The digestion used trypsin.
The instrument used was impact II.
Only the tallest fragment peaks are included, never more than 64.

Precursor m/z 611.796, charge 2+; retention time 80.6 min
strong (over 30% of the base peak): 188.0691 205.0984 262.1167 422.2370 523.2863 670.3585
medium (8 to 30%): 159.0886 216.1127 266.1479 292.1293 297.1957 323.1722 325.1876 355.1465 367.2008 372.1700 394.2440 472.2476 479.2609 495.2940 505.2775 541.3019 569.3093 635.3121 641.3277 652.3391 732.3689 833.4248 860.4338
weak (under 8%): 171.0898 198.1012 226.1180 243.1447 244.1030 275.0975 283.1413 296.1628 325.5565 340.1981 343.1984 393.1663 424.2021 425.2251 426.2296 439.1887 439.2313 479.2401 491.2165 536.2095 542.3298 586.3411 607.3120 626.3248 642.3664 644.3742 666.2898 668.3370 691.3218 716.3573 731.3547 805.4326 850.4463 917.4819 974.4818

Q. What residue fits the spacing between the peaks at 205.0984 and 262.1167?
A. Gap of 57.0183 observed, consistent with residue mass 57.0215 for glycine (G).

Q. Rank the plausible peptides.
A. TPPAGVFYQGW 99%

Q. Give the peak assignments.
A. 205.0984 y1; 226.1180 int PAG; 262.1167 y2; 296.1628 b3; 323.1722 int PPAG; 325.1876 int PAGV; 367.2008 b4; 372.1700 y3-H2O; 495.2940 a6; 505.2775 b6-H2O; 523.2863 b6; 536.2095 y4-NH3; 569.3093 int PPAGVF; 642.3664 a7; 670.3585 b7; 805.4326 a8; 833.4248 b8

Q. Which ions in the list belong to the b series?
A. b3, b4, b6, b7 and b8.

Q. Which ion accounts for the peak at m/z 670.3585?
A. For m/z 670.3585, the assignment is b7: the first 7 residues (TPPAGVF), charge 1+.